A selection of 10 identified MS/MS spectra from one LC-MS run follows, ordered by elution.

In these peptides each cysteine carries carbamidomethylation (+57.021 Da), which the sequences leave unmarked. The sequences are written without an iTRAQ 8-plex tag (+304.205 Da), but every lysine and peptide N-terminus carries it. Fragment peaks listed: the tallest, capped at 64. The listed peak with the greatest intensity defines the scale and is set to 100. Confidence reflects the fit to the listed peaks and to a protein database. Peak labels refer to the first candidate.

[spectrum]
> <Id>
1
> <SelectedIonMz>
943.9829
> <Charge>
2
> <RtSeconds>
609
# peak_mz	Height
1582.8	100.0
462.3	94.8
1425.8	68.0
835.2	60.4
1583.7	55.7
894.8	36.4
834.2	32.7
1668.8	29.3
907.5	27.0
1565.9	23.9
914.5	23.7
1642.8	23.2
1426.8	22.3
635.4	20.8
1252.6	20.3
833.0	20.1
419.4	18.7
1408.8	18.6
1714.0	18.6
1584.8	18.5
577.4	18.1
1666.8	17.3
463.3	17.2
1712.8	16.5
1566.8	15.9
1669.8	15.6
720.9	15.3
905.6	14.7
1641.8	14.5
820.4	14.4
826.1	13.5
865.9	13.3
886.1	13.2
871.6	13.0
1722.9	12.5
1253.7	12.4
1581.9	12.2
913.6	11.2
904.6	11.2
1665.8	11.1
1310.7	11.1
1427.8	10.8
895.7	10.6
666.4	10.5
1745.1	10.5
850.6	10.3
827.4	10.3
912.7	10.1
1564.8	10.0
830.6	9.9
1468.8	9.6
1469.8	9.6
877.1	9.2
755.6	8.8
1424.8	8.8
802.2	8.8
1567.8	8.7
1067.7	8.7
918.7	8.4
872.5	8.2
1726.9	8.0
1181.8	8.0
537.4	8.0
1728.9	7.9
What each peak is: y4 = 462.3 | b7 = 1425.8 | b7 13C = 1426.8 | b3 = 635.4 | y8 = 1252.6 | b1 = 419.4 | b7-NH3 = 1408.8 | b10 13C = 1714.0 | y5 = 577.4 | y4 13C = 463.3 | b10 = 1712.8 | b9 = 1641.8 | y7 = 820.4 | y8 13C = 1253.7 | b6 = 1310.7 | y10 = 1468.8 | y10 13C = 1469.8 | b4 = 1067.7 | b5 = 1181.8
Sequences that fit:
* NSEKNEDSEAR [almost certain, 99%]
Formula: C62[13C]14H127N23[15N]2O30

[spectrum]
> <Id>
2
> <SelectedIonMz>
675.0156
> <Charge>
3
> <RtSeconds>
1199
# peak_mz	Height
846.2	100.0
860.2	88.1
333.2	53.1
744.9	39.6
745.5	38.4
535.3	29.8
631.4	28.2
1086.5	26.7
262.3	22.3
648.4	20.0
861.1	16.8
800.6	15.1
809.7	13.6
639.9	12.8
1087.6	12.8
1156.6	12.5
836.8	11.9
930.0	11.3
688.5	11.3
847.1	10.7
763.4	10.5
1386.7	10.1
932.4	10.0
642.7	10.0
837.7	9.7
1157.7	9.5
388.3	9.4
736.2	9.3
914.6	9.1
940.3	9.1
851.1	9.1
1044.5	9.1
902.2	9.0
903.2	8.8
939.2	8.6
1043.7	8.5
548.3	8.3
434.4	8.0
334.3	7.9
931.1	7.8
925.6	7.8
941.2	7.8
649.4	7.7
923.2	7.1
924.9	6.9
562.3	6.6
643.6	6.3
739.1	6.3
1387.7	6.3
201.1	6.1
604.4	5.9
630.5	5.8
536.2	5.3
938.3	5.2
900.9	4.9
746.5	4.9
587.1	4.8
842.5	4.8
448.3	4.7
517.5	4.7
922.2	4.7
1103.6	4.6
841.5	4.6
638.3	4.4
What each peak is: b13^2 = 846.2 | y3 = 333.2 | y14^2 = 744.9 | b4 = 745.5 | b2 = 535.3 | y6 = 648.4 | y15-H2O^2 = 800.6 | y15^2 = 809.7 | y12^2 = 639.9 | b10^2 = 688.5 | y7 = 763.4 | y6 13C = 649.4 | b15^2 = 924.9 | b11^2 = 739.1 | b2 13C = 536.2 | b4 13C = 746.5 | y4 = 448.3 | y10-NH3 = 1103.6
Sequences that fit:
* TEPLASSNRDTVDSAR [almost certain, 99%]
Formula: C75[13C]7H139N26[15N]O32

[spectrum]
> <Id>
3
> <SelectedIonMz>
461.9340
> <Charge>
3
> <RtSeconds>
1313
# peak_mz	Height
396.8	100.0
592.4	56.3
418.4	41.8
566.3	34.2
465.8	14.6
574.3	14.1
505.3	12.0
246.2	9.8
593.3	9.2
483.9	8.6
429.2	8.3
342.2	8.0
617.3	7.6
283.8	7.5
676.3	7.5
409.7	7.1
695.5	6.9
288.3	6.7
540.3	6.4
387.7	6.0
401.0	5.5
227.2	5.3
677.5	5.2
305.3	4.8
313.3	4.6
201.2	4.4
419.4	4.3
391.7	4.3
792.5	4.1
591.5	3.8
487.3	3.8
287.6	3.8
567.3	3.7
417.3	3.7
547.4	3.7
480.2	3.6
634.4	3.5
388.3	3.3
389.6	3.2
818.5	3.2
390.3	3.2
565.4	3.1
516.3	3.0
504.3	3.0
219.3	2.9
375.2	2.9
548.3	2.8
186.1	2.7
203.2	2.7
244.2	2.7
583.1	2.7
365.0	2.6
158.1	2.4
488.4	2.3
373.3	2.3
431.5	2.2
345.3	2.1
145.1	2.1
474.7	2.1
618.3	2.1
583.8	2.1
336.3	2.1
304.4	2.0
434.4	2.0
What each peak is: y4^2 = 396.8 | b3 = 592.4 | b1 = 418.4 | y2 = 566.3 | b3-H2O = 574.3 | b2 = 505.3 | b3 13C = 593.3 | y6^2 = 483.9 | y3 = 695.5 | b1 13C = 419.4 | y4 = 792.5 | b2-H2O = 487.3 | y2 13C = 567.3 | b5 = 818.5
Sequences that fit:
* ISSPEDK [highly likely, 95%]
Formula: C46[13C]14H102N14[15N]2O20

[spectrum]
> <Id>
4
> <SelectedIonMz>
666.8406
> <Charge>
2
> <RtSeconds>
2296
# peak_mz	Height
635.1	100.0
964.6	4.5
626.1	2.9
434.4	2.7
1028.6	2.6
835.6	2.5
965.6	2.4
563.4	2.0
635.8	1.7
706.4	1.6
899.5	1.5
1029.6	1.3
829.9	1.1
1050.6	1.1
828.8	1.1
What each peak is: b1 = 434.4 | b2 = 563.4
Sequences that fit:
* EEM(ox)FTLSR [highly likely, 90%]
Formula: C50[13C]7H93N14[15N]O19S

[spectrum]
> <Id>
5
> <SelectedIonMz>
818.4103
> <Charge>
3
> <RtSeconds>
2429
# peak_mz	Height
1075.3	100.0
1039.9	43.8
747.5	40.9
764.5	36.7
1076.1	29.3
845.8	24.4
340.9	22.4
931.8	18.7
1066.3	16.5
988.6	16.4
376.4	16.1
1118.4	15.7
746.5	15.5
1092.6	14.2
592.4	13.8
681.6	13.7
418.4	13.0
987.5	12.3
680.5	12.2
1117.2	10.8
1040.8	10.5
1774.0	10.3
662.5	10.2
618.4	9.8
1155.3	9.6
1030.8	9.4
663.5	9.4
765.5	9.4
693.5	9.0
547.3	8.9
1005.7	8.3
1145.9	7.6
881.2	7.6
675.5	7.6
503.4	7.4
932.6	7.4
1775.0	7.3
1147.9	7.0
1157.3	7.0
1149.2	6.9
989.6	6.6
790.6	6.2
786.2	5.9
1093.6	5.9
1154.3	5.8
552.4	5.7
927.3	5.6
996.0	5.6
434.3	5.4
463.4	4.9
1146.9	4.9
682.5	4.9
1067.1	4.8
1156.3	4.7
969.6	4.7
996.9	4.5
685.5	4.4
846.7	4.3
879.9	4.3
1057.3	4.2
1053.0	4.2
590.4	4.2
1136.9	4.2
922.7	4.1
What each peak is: y20^2 = 1039.9 | b5 = 764.5 | y16^2 = 845.8 | y5^2 = 340.9 | y18^2 = 931.8 | y8-NH3 = 988.6 | b1 = 376.4 | b5-H2O = 746.5 | b9 = 1092.6 | b3 = 592.4 | y12^2 = 681.6 | y3 = 418.4 | y5 = 680.5 | b16 = 1774.0 | y5-H2O = 662.5 | y20-H2O^2 = 1030.8 | b5 13C = 765.5 | b4 = 693.5 | y8 or b8 = 1005.7 | y17^2 = 881.2 | b4-H2O = 675.5 | b16 13C = 1775.0 | y8-NH3 13C = 989.6 | b9 13C = 1093.6 | y19^2 = 996.0 | b2 = 463.4 | y18-H2O^2 = 922.7
Sequences that fit:
* ASETAPSGSPSATPLDFDSRR [almost certain, 99%]
Formula: C96[13C]7H165N30[15N]O38

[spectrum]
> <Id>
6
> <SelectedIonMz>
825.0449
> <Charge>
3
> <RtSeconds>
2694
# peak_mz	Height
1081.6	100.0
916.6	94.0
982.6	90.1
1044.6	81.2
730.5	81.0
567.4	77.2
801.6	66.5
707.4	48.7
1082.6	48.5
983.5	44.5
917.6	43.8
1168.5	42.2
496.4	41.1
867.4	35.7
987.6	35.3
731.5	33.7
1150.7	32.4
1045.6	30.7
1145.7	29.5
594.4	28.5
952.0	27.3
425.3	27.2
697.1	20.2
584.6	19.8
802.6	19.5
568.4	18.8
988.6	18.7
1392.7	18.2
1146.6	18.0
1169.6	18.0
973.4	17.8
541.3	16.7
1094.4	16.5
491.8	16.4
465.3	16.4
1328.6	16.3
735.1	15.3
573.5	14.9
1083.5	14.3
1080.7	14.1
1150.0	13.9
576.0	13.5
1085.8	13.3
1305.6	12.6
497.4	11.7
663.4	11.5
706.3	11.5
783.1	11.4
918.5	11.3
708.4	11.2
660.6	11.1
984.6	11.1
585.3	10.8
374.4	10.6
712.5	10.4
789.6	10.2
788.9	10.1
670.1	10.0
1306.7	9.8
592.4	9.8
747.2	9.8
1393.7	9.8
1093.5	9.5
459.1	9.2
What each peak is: b6 = 1081.6 | y8 = 916.6 | b5 = 982.6 | y10 = 1044.6 | y6 = 730.5 | y5 = 567.4 | y7 = 801.6 | b3 = 707.4 | b6 13C = 1082.6 | b5 13C = 983.5 | y8 13C = 917.6 | b7 = 1168.5 | y4 = 496.4 | b4 = 867.4 | y9 = 987.6 | y6 13C = 731.5 | y10 13C = 1045.6 | y11 = 1145.7 | b2 = 594.4 | y3 = 425.3 | y13^2 = 697.1 | y7 13C = 802.6 | y5 13C = 568.4 | y9 13C = 988.6 | y13 = 1392.7 | y11 13C = 1146.6 | b7 13C = 1169.6 | b1 = 465.3 | b8 = 1328.6 | b10-H2O^2 = 735.1 | y11^2 = 573.5 | b18^2 = 1150.0 | y12 = 1305.6 | y4 13C = 497.4 | b3 13C = 708.4 | y6-H2O = 712.5 | y12 13C = 1306.7 | y13 13C = 1393.7 | b17^2 = 1093.5
Sequences that fit:
* CELCDVSCTGADAYAAHIR [almost certain, 99%]
Formula: C94[13C]7H161N30[15N]O35S3

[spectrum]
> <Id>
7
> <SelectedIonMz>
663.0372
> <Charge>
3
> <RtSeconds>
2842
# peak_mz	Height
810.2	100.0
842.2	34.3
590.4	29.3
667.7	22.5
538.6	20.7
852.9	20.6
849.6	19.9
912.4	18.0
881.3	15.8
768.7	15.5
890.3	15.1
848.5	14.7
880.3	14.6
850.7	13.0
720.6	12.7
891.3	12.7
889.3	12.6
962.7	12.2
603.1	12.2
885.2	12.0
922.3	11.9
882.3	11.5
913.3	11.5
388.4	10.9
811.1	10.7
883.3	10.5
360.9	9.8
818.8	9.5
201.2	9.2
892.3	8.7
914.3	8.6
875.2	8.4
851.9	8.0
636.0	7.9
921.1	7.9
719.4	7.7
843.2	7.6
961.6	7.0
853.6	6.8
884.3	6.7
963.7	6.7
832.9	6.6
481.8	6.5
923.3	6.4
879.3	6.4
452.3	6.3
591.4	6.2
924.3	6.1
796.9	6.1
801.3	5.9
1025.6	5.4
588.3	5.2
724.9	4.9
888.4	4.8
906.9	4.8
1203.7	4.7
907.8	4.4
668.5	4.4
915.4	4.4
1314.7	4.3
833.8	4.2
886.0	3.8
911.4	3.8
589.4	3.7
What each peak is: y8^2 = 667.7 | y6^2 = 538.6 | y4 = 849.6 | b5 = 912.4 | y10^2 = 768.7 | y3 = 720.6 | y5 = 962.7 | y7^2 = 603.1 | b5 13C = 913.3 | y3^2 = 360.9 | y5 13C = 963.7 | y5^2 = 481.8 | b1 = 452.3 | b6 = 1025.6 | y9^2 = 724.9
Sequences that fit:
* M(ox)SDEEILEKLR [almost certain, 99%]
Formula: C71[13C]14H147N21[15N]2O28S

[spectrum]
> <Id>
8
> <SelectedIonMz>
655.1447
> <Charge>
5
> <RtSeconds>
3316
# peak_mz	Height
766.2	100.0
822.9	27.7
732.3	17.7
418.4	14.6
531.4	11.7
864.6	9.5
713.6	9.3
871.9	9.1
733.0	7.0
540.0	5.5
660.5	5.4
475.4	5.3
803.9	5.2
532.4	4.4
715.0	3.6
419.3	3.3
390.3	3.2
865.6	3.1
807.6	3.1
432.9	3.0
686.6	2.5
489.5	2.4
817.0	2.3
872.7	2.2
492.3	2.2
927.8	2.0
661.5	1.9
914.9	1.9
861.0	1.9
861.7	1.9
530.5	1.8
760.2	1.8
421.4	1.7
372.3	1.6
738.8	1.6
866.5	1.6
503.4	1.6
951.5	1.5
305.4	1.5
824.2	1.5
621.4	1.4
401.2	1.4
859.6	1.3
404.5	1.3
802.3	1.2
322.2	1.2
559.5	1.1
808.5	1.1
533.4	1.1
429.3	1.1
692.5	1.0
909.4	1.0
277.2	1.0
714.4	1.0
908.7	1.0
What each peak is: y20^3 = 732.3 | b1 = 418.4 | b2 = 531.4 | b5 = 864.6 | b3 = 660.5 | y4-NH3 = 475.4 | b1 13C = 419.3 | a1 = 390.3 | b5 13C = 865.6 | b4 = 807.6 | y4 = 492.3 | b3 13C = 661.5 | b4 13C = 808.5
Sequences that fit:
* ILEM(ox)GITGPEGHALSRPEELEAEAVFR [almost certain, 99%]
Formula: C136[13C]7H231N38[15N]O46S

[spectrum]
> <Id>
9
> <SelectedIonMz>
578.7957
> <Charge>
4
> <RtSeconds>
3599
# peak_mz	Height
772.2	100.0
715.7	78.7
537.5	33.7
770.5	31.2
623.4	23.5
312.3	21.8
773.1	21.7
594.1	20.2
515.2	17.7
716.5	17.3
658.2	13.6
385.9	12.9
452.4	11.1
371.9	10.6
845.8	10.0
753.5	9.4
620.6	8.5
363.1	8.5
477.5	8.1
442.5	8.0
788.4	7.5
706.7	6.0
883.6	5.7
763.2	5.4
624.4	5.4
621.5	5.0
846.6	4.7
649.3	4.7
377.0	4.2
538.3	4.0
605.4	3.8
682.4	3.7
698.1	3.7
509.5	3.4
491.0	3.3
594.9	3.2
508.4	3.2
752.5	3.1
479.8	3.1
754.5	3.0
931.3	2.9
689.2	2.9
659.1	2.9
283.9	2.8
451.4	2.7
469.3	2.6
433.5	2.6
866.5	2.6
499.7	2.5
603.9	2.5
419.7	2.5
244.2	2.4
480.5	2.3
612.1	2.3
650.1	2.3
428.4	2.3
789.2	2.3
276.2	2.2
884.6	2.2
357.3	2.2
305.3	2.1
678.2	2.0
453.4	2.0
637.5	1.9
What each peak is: y13^2 = 772.2 | y12^2 = 715.7 | y9^2 = 537.5 | b4 = 770.5 | b3 = 623.4 | b3^2 = 312.3 | y10^2 = 594.1 | y13^3 = 515.2 | y11^2 = 658.2 | b4^2 or y6-H2O^2 = 385.9 | b1 = 452.4 | y14^2 = 845.8 | b4-NH3 = 753.5 | b8^2 = 620.6 | y12^3 = 477.5 | b5^2 or y7-H2O^2 = 442.5 | b3 13C = 624.4 | b3-H2O = 605.4 | y8^2 = 479.8 | b4-NH3 13C = 754.5 | b5-NH3 = 866.5 | y2 = 276.2 | b1 13C = 453.4
Sequences that fit:
* M(ox)NGFIDQIDGIVHFETR [almost certain, 99%]
Formula: C95[13C]7H158N27[15N]O31S

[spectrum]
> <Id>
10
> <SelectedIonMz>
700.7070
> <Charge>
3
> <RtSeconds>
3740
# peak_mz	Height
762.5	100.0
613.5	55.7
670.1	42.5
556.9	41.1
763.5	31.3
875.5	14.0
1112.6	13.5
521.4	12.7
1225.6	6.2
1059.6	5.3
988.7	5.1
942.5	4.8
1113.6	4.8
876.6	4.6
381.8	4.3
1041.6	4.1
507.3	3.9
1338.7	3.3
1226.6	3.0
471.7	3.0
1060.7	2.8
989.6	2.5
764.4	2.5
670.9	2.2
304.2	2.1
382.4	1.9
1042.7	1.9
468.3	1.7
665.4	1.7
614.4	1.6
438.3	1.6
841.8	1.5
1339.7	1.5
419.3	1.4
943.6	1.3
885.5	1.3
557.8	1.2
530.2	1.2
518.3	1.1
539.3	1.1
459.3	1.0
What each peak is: b8^2 = 613.5 | b9^2 = 670.1 | b7^2 = 556.9 | y4 = 875.5 | b7 = 1112.6 | b2-H2O = 521.4 | b8 = 1225.6 | y5 = 988.7 | b7 13C = 1113.6 | y4 13C = 876.6 | b6^2 = 507.3 | b8 13C = 1226.6 | y5 13C = 989.6
Sequences that fit:
* M(ox)SCTVNVLNFYK [highly likely, 90%]
Formula: C79[13C]14H150N22[15N]2O26S2

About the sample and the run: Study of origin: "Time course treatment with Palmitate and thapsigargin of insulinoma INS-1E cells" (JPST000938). Species: Rattus rattus. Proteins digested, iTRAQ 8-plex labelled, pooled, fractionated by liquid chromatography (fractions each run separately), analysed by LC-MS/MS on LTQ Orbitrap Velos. Protein digestion was performed with trypsin. Peptides were fragmented with CID and the spectra were recorded on LTQ Orbitrap Velos. Fragment masses are of low resolution, good to about 0.5 m/z.